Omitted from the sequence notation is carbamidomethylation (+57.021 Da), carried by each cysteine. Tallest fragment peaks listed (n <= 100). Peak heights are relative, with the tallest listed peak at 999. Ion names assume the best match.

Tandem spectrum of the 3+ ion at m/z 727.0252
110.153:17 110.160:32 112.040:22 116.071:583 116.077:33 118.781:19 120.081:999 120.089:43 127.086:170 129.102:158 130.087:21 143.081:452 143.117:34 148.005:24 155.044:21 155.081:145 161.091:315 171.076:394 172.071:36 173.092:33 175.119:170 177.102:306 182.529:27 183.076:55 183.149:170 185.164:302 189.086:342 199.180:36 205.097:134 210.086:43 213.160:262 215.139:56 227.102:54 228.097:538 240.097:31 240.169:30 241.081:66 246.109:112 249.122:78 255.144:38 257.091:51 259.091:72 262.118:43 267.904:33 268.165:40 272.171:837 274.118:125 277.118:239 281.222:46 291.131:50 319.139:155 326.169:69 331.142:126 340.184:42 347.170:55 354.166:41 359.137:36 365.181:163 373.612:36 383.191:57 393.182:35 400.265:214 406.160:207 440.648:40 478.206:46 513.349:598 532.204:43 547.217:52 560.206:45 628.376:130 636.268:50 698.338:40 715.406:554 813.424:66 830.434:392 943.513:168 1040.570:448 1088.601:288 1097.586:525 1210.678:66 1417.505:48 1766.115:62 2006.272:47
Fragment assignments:
175.12,y1 +R
272.17,y2 +P
400.27,y3 +K
513.35,y4 +L
628.38,y5 +D
715.41,y6 +S
830.43,y7 +D
943.51,y8 +L
1040.57,y9 +P
1097.59,y10 +G
1210.68,y11 +I
189.09,b2 +ST
246.11,b3 +G
255.14,y2-NH3
171.08,b2-H2O
228.10,b3-H2O
547.22,b6-NH3
161.09,a2
127.09,internal GP-CO
155.08,internal GP
172.07,internal GN
177.10,internal GF-CO
205.10,internal GF
241.08,internal EE-H2O
249.12,internal FE-CO
259.09,internal EE
262.12,internal NF
268.17,internal IGP
277.12,internal FE
319.14,internal FGN
326.17,internal PLD
383.19,internal GPLD
406.16,internal FEE
120.08,immonium F
ID: STGFGNFEEIGPLDSDLKPR, 99%
Calculated mass: 2178.0593 Da | Explained intensity: 68% | Protein match: Retinoid-inducible serine carboxypeptidase (SCPEP1, Q9HB40) | Protein's organism: Homo sapiens

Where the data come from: Species of origin: Homo sapiens. Fragmentation was done with HCD.